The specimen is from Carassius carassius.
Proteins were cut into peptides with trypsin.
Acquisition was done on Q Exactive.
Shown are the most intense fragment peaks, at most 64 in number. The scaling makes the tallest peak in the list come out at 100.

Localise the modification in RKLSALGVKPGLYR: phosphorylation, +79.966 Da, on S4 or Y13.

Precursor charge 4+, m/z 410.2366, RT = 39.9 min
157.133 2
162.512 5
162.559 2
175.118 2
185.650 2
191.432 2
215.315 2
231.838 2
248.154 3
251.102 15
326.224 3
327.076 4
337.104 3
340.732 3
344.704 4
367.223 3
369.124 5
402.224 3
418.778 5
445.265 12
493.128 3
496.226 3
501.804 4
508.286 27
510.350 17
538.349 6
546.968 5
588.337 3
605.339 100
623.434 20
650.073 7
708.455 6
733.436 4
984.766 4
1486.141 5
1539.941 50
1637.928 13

Judged by y8++ at 445.265, y4 at 508.286 and y5 at 605.339, the fit is to S4 and not to Y13. The site is S4, and the peptide is written RKLS(+79.97)ALGVKPGLYR.

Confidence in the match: 99%
Peak identities: 175.118 -> y1, 508.286 -> y4, 605.339 -> y5, 733.436 -> y6, 367.223 -> y6++, 445.265 -> y8++, 501.804 -> y9++, 538.349 -> b5-H3PO4, 708.455 -> b7-H3PO4, 1637.928 -> precursor